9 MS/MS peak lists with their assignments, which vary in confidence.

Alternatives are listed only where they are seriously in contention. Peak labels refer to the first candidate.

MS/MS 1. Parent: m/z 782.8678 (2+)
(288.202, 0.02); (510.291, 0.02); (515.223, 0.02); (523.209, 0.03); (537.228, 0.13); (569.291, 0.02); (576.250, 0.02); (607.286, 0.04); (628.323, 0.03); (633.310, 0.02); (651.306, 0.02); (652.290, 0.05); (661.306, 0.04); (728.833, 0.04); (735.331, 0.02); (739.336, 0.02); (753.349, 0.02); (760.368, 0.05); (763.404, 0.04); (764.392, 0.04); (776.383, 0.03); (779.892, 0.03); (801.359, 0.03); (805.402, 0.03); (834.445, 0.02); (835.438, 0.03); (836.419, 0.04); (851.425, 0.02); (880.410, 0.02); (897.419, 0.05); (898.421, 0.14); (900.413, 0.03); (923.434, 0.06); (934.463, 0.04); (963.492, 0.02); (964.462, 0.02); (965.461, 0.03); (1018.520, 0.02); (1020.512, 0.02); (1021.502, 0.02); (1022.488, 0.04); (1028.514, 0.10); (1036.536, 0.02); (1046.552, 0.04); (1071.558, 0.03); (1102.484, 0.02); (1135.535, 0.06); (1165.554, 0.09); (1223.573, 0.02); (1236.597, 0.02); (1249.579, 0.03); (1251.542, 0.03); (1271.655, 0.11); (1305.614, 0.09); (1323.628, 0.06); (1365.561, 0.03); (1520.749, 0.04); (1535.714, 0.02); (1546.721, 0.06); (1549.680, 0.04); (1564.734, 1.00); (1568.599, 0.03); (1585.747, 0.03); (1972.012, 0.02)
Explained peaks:
633.310: y5-NH3
739.336: y13++
763.404: y6
834.445: y7
963.492: y8
1020.512: y9
1135.535: y10
1249.579: y11
Peptide: SLDNN[Deamidated]GEALNNFQK
Estimated probability: 50%
Next best: SLDNNGEALN[Deamidated]NFQK (20%); SLDNNGEALNN[Deamidated]FQK (15%)
Localization is not certain.
Protein: Epididymal-specific lipocalin-5 (Lcn5, A2AJB7)

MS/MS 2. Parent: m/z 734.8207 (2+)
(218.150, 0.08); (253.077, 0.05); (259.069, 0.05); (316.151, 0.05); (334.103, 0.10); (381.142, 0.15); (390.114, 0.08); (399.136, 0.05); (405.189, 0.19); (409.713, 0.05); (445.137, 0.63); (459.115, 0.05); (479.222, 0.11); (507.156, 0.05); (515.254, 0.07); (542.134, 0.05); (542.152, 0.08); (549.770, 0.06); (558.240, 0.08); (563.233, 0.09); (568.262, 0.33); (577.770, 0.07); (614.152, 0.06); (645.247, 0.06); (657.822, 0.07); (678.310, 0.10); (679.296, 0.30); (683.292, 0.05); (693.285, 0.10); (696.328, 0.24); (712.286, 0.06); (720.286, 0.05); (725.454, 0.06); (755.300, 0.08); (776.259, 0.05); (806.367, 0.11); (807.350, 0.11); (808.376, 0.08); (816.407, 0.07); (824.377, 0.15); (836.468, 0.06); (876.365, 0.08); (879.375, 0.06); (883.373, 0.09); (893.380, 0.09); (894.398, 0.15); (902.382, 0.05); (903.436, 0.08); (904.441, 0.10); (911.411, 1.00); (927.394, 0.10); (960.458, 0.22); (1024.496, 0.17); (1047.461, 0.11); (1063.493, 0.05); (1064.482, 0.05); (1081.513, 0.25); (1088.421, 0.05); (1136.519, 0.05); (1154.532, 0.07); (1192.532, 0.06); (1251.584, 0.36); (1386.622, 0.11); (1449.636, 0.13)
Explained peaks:
381.142: b4-CH4SO
445.137: b4
568.262: y4
645.247: b6
678.310: y5-H2O
679.296: y5-NH3
696.328: y5
755.300: b7-H2O
806.367: y6-H2O
807.350: y6-NH3
824.377: y6
883.373: b8-H2O
894.398: y7-NH3
911.411: y7
1024.496: y8
1063.493: y9-H2O
1064.482: y9-NH3
1081.513: y9
1192.532: y10
Peptide: EM[Oxidation]E[Dehydrated]GLSQQYEEK
Estimated probability: 65%
Next best: E[Dehydrated]M[Oxidation]EGLSQQYEEK (25%)
Localization is not certain.
Protein: Myosin-11 (Myh11, O08638)

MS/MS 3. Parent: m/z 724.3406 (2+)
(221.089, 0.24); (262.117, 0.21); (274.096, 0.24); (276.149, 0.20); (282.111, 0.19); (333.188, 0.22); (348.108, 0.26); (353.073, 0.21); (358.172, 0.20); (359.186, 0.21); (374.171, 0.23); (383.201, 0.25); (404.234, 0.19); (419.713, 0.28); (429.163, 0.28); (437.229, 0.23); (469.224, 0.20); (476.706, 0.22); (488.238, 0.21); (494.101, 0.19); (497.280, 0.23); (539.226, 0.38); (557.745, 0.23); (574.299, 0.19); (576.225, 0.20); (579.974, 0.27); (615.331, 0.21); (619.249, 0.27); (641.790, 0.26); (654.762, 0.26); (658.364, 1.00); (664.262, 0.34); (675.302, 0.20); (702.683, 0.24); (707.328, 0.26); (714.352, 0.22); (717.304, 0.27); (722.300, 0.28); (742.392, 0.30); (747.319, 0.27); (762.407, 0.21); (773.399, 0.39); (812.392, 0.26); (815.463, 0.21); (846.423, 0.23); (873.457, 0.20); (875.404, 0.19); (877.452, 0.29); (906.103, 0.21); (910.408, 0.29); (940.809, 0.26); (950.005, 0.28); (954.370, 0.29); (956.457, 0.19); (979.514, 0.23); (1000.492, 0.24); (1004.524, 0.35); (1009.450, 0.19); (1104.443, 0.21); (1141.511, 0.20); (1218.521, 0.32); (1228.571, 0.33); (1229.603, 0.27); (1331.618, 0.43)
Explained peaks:
429.163: b4
576.225: b5
658.364: y5
675.302: b6
773.399: y6
Peptide: [Delta:H(2)C(2)]-ASEDFVDPWTVR
Estimated probability: 35%

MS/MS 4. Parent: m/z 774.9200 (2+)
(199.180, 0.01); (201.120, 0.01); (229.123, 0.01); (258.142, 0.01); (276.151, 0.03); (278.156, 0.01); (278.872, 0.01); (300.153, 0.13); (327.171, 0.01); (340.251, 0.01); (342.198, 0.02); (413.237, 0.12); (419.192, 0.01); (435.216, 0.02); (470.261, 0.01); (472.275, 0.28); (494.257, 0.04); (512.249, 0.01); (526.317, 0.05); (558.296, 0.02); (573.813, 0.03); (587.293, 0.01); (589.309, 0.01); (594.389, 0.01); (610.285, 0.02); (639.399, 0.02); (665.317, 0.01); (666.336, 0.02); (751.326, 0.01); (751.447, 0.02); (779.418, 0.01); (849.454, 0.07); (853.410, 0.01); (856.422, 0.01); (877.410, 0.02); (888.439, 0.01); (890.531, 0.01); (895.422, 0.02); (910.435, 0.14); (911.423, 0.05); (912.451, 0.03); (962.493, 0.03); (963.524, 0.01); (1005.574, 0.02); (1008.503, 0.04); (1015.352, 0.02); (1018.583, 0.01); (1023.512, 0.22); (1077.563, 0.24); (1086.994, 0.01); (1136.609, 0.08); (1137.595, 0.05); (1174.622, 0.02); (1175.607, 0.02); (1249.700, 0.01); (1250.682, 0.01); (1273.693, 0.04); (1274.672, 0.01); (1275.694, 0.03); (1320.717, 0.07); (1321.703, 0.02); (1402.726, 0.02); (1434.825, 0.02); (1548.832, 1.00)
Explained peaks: no assignments
Peptide: unknown

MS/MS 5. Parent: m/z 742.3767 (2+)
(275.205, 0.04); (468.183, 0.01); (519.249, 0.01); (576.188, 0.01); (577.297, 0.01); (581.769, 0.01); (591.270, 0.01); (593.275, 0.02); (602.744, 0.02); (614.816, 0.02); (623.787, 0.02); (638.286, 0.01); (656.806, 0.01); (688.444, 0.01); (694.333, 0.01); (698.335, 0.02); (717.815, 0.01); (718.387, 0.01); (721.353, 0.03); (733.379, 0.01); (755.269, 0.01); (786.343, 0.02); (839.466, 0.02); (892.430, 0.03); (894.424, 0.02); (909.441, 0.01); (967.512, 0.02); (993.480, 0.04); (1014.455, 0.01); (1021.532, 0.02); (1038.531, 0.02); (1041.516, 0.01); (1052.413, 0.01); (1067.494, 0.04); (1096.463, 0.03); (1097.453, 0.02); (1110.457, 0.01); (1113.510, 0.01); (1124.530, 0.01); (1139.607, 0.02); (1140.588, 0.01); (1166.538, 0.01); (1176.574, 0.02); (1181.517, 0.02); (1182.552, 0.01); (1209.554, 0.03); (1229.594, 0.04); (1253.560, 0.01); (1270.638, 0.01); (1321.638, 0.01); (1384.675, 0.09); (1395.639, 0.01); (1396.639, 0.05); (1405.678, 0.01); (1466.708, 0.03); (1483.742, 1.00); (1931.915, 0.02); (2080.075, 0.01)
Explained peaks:
275.205: y2
733.379: precursor-H2O++
967.512: y8
1021.532: y9-NH3
1038.531: y9
1096.463: b10
1139.607: y10
1209.554: b11
1270.638: y11
1384.675: y12
1483.742: precursor
Peptide: VNMTAEEEGLLKK plus a sodium ion in place of a proton (+21.982 Da), site not determined
Estimated probability: 40%

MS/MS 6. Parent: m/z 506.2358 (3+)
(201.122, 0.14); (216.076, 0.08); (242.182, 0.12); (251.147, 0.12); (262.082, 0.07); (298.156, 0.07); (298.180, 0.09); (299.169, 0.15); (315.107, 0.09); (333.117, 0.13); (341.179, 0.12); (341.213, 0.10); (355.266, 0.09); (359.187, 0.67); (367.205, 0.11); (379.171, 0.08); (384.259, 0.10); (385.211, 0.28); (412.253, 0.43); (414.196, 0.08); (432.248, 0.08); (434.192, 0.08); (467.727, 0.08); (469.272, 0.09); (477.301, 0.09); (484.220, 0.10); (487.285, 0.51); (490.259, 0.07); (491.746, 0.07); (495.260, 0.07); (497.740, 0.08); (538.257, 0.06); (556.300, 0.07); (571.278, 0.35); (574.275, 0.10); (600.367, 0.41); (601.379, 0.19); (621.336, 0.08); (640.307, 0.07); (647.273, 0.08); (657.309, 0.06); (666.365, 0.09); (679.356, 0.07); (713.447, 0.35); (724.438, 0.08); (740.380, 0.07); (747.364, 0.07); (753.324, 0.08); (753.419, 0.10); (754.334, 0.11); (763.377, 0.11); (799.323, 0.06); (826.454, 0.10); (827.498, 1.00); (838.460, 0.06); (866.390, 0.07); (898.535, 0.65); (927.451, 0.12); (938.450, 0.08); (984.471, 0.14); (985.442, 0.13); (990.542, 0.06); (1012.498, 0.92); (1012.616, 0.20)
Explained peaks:
262.082: b2
315.107: b3-H2O
333.117: b3
367.205: y3-H2O
385.211: y3
484.220: y10-NH3++
571.278: y5
647.273: b7
666.365: y6-H2O
927.451: y9
984.471: y10
985.442: b11-H2O
Peptide: C[Carbamidomethyl]TASLGGAN[Deamidated]LGETHK
Estimated probability: 60%

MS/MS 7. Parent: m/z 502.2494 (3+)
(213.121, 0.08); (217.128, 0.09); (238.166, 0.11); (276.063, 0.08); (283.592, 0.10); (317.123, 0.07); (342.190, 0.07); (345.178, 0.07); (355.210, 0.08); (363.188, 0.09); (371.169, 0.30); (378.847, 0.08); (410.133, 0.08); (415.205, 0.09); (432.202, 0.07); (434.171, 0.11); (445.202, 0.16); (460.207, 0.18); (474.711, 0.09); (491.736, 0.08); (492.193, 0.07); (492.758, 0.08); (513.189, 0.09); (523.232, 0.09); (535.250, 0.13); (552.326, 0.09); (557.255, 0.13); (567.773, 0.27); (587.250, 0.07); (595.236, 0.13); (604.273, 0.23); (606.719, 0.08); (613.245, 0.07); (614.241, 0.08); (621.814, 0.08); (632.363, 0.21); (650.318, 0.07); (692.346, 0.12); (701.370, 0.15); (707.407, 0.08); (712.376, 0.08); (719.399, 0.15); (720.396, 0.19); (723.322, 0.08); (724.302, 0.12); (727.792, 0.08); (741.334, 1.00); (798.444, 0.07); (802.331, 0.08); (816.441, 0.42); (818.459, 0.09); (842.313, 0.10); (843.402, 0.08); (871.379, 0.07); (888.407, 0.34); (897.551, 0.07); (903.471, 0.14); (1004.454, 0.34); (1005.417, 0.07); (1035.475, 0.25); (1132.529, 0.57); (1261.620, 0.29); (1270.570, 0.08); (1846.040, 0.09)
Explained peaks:
355.210: b3-H2O
371.169: y6++
432.202: internal-FFH
535.250: y4
587.250: y5-NH3
604.273: y5
621.814: y10-H2O++
723.322: y6-H2O
724.302: y6-NH3
741.334: y6
871.379: y7-NH3
888.407: y7
1035.475: y8
1132.529: y9
Peptide: MIKPFFHS[Dehydrated]LC[Carbamidomethyl]DK
Estimated probability: 85%
Mods: dehydration on S8 and carbamidomethylation on C10
Explained intensity: 37%
Bond coverage: 6 of 11
Protein: Thioredoxin (Txn, P10639)

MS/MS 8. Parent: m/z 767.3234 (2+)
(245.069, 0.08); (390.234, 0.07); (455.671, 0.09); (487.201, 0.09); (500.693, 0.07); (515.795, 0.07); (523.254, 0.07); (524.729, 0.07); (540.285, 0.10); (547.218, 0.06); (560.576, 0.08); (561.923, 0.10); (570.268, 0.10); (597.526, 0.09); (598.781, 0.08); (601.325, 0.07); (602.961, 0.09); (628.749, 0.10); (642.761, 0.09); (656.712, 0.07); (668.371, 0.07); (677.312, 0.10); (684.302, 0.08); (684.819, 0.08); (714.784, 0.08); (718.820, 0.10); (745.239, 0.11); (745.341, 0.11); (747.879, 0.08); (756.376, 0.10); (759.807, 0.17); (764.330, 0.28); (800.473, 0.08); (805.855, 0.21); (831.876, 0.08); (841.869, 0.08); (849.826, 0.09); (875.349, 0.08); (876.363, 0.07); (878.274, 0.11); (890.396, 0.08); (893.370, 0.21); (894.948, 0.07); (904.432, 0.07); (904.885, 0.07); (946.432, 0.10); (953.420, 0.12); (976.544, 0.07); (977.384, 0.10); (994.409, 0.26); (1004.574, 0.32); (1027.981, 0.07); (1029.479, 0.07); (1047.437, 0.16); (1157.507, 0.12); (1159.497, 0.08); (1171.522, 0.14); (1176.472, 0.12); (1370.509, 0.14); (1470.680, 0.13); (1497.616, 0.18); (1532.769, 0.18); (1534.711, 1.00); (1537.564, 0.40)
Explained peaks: no assignments
Peptide: no peptide assigned

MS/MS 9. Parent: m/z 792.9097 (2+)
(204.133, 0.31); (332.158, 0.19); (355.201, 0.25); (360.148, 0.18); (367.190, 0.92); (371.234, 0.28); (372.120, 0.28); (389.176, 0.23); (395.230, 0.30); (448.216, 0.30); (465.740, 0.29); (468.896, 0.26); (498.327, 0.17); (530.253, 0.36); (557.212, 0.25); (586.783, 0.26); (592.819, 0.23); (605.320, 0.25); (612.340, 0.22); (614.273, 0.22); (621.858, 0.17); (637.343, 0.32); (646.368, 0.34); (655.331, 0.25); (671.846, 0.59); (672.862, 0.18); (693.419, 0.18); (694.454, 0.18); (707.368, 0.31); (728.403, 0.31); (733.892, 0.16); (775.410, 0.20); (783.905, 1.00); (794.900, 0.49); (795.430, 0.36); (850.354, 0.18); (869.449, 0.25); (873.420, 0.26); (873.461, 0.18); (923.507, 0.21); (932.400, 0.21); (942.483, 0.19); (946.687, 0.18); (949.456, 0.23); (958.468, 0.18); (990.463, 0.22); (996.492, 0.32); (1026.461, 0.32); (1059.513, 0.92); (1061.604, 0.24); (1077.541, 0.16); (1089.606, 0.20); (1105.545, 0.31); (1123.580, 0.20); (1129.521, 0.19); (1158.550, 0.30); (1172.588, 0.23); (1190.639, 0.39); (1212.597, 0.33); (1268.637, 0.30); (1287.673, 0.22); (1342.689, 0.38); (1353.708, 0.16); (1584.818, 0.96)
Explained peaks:
204.133: y2
395.230: b4-H2O
530.253: y9++
586.783: y10++
671.846: y12++
728.403: y13++
783.905: precursor-H2O++
873.420: y7
958.468: b9-H2O
1059.513: y9
1077.541: a10
1105.545: b10
1172.588: y10
1268.637: y11-NH3
1342.689: y12
1584.818: precursor
Peptide: EIGLLADEIEIYGK with a sodium ion in place of a proton (+21.982 Da) (unlocalised)
Estimated probability: 90%
Protein: Monofunctional C1-tetrahydrofolate synthase, mitochondrial (Mthfd1l, Q3V3R1)

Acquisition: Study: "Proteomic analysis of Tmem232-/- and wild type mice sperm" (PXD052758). Taxon: Mus musculus. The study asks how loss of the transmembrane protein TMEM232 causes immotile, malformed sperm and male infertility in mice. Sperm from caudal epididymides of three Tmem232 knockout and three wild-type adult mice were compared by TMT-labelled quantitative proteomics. Peptides were produced with trypsin as the protease. The data come from timsTOF Pro. The peak lists were processed by MaxQuant, which moves fragments of known charge to their 1+ m/z.